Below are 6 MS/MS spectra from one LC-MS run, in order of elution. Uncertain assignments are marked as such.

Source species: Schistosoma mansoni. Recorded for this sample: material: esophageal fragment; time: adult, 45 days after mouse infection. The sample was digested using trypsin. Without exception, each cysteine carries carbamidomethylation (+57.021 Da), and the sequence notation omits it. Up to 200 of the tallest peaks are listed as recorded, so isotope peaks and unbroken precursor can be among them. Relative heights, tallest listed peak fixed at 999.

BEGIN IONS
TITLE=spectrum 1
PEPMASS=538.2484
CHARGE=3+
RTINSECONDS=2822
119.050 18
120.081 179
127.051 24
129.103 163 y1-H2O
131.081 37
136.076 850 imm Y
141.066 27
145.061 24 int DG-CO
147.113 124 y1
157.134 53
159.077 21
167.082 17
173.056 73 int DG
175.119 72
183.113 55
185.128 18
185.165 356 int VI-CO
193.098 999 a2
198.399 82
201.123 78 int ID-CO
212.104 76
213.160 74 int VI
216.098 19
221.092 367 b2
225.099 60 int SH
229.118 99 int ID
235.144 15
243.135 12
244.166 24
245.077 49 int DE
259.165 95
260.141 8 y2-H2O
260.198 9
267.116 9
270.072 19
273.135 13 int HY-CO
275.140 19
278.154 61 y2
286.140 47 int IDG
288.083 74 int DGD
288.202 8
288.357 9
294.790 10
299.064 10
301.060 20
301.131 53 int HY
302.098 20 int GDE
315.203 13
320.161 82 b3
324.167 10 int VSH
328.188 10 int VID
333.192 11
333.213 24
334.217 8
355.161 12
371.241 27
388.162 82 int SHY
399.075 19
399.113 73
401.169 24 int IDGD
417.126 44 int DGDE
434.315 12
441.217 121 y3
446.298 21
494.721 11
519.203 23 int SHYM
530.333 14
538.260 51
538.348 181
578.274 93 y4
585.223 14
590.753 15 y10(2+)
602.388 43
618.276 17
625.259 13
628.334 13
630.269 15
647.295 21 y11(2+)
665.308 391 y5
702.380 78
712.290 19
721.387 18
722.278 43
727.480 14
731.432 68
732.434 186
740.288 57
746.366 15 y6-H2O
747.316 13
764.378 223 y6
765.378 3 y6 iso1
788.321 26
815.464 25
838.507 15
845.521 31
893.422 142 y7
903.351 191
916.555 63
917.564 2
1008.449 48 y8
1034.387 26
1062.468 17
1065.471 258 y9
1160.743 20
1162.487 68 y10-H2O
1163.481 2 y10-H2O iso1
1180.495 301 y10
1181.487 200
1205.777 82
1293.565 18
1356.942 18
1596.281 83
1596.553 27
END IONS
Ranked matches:
  GYVIDGDEVSHYMK 99%
Mods: none
Calculated monoisotopic mass: 1611.7239 Da
Observed mass: 1611.723 Da
Further peaks fit a co-eluting peptide: ASAIEGVLSVK/2 at m/z 537.31, with 159.08 -> b2 | 333.21 -> y3 | 446.30 -> y4 | 602.39 -> y6 | 628.33 -> b7 | 731.43 -> y7

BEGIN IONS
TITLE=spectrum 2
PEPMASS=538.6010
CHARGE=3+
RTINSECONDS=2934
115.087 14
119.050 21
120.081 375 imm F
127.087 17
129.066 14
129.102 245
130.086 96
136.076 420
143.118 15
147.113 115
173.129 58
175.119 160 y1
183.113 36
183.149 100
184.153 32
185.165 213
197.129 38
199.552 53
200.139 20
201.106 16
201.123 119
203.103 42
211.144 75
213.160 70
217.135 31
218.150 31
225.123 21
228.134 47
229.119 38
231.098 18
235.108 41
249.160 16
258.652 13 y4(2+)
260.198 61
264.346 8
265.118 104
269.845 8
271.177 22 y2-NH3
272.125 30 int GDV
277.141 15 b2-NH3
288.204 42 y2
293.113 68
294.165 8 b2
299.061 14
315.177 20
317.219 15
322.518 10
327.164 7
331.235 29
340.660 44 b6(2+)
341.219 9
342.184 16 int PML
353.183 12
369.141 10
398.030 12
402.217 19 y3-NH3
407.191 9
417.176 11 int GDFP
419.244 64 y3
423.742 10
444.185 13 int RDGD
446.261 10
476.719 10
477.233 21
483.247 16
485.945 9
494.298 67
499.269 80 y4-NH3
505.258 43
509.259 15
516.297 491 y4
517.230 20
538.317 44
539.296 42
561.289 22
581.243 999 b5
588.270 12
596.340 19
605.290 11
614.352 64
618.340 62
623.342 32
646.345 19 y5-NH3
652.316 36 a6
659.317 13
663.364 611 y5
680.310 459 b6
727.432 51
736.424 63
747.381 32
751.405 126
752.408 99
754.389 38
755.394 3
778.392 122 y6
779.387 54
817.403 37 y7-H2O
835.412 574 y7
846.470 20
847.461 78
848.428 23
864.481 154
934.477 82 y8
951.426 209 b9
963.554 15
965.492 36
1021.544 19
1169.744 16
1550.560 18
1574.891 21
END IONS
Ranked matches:
  HRDGDVVGDFPMLR 99%
Mods: none
Calculated monoisotopic mass: 1612.7780 Da
Observed mass: 1612.781 Da
Further peaks fit a co-eluting peptide: LVQIEYALK/2 at m/z 538.82, with 147.11 -> y1 | 213.16 -> b2 | 260.20 -> y2 | 331.24 -> y3 | 341.22 -> b3 | 494.30 -> y4 | 623.34 -> y5 | 736.42 -> y6 | 864.48 -> y7 | 963.55 -> y8

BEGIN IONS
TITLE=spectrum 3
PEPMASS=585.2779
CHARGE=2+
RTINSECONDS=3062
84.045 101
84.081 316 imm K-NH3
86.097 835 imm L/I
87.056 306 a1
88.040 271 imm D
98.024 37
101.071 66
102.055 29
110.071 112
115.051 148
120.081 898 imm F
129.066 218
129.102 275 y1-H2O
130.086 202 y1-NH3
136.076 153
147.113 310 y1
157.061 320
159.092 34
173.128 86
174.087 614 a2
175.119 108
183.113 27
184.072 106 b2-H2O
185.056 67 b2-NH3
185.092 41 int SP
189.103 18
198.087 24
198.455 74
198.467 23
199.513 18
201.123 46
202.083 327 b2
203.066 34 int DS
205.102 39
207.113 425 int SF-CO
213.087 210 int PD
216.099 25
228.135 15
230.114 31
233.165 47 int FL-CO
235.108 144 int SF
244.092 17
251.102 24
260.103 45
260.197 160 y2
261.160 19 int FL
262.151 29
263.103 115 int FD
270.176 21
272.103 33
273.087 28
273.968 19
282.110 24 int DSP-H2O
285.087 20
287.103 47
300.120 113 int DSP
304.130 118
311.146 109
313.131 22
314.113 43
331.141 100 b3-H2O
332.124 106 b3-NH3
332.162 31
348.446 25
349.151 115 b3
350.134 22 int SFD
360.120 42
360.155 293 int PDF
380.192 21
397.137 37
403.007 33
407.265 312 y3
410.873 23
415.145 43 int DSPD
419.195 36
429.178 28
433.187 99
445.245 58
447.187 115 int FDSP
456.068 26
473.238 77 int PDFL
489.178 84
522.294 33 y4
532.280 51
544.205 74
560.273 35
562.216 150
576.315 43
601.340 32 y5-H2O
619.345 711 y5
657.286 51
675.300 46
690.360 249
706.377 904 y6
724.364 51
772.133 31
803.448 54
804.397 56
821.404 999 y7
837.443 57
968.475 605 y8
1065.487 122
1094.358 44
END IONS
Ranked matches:
  NSFDSPDFLK 99%
Mods: none
Calculated monoisotopic mass: 1168.5401 Da
Observed mass: 1168.541 Da

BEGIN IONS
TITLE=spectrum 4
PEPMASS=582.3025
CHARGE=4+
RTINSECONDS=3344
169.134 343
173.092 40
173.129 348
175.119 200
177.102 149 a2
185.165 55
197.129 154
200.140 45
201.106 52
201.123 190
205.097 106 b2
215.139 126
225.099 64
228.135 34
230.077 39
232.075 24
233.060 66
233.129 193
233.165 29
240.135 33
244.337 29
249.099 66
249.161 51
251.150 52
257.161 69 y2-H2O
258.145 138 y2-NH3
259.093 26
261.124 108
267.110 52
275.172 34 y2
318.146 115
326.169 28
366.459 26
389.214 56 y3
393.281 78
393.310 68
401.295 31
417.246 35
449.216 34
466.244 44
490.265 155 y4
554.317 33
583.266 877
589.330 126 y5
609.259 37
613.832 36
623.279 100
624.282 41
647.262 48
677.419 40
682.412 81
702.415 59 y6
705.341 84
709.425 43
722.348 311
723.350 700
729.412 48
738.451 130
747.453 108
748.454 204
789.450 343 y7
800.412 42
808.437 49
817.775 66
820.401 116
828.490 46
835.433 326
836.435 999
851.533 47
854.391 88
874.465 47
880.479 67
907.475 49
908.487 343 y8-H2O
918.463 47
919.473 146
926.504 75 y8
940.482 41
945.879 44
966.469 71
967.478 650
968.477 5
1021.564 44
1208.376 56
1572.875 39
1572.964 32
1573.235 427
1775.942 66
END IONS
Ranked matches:
  FGPYLEHNLETVHSIVTNQK 90%
Mods: none
Calculated monoisotopic mass: 2325.1753 Da
Observed mass: 2325.181 Da

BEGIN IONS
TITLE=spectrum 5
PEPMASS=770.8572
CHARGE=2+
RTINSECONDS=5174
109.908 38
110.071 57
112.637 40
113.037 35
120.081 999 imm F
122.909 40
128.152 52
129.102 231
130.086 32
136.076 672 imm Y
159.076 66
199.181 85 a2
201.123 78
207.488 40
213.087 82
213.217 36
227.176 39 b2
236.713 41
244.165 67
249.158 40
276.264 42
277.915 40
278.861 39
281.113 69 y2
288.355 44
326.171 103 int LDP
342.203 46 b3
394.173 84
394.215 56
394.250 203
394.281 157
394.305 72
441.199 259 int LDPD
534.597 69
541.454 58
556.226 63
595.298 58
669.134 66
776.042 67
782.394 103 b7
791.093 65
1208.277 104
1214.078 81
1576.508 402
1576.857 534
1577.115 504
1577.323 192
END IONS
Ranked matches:
  LLDPDIDLSDYFD 90%
Mods: none
Calculated monoisotopic mass: 1539.6981 Da
Observed mass: 1539.700 Da

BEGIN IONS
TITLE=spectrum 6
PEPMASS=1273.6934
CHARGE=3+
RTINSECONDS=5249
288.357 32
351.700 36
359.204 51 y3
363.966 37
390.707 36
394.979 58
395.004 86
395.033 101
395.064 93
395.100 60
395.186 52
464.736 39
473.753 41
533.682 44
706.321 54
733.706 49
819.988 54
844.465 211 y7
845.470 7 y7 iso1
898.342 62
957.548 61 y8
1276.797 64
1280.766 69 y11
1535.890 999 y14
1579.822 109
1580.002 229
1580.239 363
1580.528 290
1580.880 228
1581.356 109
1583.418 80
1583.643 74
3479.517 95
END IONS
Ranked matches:
  QSNSTISNPSLSGLALNLSQASIPTGPILLPQFISPR 60%
Observed mass: 3818.058 Da